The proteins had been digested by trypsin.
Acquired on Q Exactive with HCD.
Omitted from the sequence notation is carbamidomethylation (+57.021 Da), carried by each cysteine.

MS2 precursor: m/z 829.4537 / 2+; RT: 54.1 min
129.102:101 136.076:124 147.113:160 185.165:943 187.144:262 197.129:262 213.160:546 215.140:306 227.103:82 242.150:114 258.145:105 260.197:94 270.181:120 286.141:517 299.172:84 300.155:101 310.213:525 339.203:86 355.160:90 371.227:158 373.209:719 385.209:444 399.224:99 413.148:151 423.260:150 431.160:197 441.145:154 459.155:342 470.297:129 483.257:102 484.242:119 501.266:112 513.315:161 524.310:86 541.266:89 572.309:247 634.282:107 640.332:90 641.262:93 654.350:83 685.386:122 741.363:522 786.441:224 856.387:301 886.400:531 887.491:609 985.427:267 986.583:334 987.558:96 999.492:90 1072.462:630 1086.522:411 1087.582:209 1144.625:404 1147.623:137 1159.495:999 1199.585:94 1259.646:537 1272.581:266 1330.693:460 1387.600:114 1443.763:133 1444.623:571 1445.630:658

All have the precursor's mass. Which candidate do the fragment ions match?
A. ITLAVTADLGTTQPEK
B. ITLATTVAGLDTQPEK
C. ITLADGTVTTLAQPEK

C fits best. For the b and y ions, the match counts are 7 for A, 7 for B and 13 for C.

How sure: 99%
Peak labels:
373.209 y3
887.491 y8
1259.646 y12
310.213 b3-18
1330.693 y13
1144.625 y11
215.140 b2
187.144 a2
197.129 b2-18
572.309 y5
786.441 y7
1087.582 y10
147.113 y1
1443.763 y14
685.386 y6
484.242 y4-17
501.266 y4
258.145 y2-18
483.257 y4-18
129.102 y1-18
300.155 int LAD
355.160 int QPE
654.350 b7-18
Probable co-eluting peptide: VLGDLSSEDGCTYLK, 2+, precursor 828.89. Ions: b2 213.160, y2 260.197, b3 270.181, b4 385.209, y3 423.260, y4 524.310, y6 741.363, y7 856.387, y8 985.427, y9 1072.462, y10 1159.495, y11 1272.581, y12 1387.600, y13 1444.623